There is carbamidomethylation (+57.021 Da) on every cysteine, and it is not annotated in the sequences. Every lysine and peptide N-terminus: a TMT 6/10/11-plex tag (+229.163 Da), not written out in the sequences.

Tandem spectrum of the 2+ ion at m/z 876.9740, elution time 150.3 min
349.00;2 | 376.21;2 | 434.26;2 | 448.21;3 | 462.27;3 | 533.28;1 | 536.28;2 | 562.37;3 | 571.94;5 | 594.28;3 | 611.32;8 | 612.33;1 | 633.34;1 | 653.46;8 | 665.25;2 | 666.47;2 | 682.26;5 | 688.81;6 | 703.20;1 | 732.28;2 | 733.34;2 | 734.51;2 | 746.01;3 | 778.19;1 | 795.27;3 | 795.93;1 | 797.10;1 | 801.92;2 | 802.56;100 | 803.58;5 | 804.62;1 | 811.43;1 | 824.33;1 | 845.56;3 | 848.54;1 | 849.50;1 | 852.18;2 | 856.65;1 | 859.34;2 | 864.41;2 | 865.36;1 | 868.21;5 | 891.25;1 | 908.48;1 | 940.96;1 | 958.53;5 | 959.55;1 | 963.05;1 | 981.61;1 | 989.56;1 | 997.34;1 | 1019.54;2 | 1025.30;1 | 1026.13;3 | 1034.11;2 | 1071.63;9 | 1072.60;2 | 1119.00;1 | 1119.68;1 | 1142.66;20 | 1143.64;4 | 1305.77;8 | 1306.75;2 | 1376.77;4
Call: ATNTDLLLAYANLM
Conf.: secure, 99%
Molecular formula: C75[13C]4H130N17[15N]O24S | Calculated monoisotopic mass: 1751.9331 Da | Precursor error: +0.2 ppm | Share of listed intensity explained: 30% | Precursor neutral mass: 1751.933 Da | Peptide ends: one end was not made by the enzyme
Fragment assignments: y4 448.21; y5 611.32; y6 682.26; y7 795.27; b6 845.56; b7 958.53; b8 1071.63; b9 1142.66; b10 1305.77; b11 1376.77; y5-NH3 594.28; precursor-H2O++ 868.21; y5 iso1 612.33; b7 iso1 959.55; b8 iso1 1072.60; b9 iso1 1143.64; b10 iso1 1306.75

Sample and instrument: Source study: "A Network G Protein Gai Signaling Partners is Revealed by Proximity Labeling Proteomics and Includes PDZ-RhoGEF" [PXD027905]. Organism of origin: Homo sapiens. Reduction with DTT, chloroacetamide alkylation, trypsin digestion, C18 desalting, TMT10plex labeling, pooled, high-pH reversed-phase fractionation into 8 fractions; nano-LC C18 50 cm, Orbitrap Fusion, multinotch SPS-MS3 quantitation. The peptides result from digestion with trypsin. Spectra from Orbitrap Fusion, fragmentation method CID. Fragments were measured at unit resolution, so match them within 0.5 m/z.